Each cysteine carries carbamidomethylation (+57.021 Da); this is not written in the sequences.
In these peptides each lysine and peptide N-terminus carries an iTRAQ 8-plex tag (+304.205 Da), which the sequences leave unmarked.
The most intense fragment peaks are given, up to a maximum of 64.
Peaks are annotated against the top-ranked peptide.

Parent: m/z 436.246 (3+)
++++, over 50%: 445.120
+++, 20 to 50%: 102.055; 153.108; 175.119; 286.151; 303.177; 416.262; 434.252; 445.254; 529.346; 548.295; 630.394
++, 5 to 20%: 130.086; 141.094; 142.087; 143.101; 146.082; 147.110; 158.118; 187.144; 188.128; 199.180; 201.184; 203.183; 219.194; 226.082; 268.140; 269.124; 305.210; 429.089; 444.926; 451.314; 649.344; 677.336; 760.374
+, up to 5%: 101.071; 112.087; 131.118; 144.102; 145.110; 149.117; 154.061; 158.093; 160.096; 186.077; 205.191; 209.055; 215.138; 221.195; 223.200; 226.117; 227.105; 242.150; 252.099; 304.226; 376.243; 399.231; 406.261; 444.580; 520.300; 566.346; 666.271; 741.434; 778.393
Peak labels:
175.12 y1
303.18 y2
416.26 y3
529.35 y4
630.39 y5
434.25 b1
548.30 b2
677.34 b3
778.39 b4
158.09 y1-17
286.15 y2-17
399.23 y3-17
741.43 y6-18
760.37 b4-18
406.26 a1
520.30 a2
649.34 a3
101.07 imm. Q
102.06 imm. E
112.09 imm. R-17
305.21 intact tag
Proposed peptide: ENETLIQR (99%)
Formula: C48[13C]7H95N16[15N]O19
Calculated monoisotopic mass: 1305.7195 Da
Explained intensity: 43%
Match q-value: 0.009
Source protein: Parafibromin (Cdc73, Q4V8C8)
Measured neutral mass: 1305.716 Da
Order not shown by the fragments: none

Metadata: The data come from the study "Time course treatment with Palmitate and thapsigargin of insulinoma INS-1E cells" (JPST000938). The sample material stems from Rattus rattus. The sample: material: INS-1E insulinoma cells; strain: INS-1E. Peptides were generated by digestion with trypsin. Instrument used: LTQ Orbitrap Velos. Fragmentation used: HCD.